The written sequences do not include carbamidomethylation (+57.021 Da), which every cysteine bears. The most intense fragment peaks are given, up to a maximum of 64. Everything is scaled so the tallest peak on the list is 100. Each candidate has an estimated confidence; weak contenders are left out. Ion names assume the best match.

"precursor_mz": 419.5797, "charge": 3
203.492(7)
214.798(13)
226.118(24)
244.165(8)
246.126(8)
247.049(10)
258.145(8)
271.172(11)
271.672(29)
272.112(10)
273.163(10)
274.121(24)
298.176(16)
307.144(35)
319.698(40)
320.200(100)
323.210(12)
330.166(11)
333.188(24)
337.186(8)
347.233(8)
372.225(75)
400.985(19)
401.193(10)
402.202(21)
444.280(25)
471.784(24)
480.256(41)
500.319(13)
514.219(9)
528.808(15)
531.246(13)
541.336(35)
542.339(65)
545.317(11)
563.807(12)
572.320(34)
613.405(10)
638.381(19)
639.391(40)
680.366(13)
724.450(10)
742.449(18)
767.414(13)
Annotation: 372.23 is y3 +PQK; 500.32 is y4 +K; 613.41 is y5 +L; 742.45 is y6 +E; 471.78 is y7^2 +K[Lactyl]; 528.81 is y8^2 +N; 572.32 is y9^2 +S; 258.15 is b4^2; 563.81 is y9-NH3^2; 402.20 is int SNK[Lactyl]; 531.25 is int SNK[Lactyl]E
Sequence: LSNK[Lactyl]ELKPQK
Posterior probability: 75%
Alternative assignments: -

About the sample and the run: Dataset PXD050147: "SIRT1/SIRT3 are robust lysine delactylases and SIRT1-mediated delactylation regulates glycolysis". The sample is from Homo sapiens. The digestion used trypsin. Instrument: Q Exactive HF (fragmentation by HCD).